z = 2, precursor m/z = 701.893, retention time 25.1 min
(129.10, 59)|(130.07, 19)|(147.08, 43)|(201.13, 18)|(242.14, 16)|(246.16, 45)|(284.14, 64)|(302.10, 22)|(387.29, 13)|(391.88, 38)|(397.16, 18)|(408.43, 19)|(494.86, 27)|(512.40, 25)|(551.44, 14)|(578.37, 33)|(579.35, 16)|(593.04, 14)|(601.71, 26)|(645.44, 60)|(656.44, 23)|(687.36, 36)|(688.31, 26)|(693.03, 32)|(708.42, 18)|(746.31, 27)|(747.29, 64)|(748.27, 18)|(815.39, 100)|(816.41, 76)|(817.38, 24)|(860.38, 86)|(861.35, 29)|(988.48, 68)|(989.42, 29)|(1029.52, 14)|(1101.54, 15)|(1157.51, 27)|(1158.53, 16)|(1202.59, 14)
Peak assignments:
147.08  y1 +K
246.16  y2 +V
747.29  y6
860.38  y7 +I
988.48  y8 +K
494.86  y8^2+
1101.54  y9 +L
551.44  y9^2+
1202.59  y10 +T
601.71  y10^2+
645.44  y11^2+ +S
201.13  b2 +LS
302.10  b3 +T
656.44  b6 +LKI
1157.51  b10
129.10  y1-18
284.14  b3-18
397.16  b4-18
387.29  a4
693.03  precursor-18^2+
748.27  y6 isotope
861.35  y7 isotope
989.42  y8 isotope
1158.53  b10 isotope
Peptide matches: {"LSTLKIENEEVK": 0.99}
Modifications: none | Chemical formula: C61H107N15O22 | Calculated mass: 1401.7715 Da | Intensity explained: 62% | Bonds covered: 8 of 11 | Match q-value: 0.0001

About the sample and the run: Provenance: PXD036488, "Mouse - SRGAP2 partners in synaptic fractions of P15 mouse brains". The biological source of the sample is Mus musculus. Sample details: strain: Swiss; material: brain synaptic membrane fraction; time: postnatal day 15; extract: co-immunoprecipitation, on-bead tryptic digest. Proteins were proteolysed with trypsin. Which instrument and fragmentation? Orbitrap Fusion and HCD. MS2 resolution: low (0.5 m/z tolerance).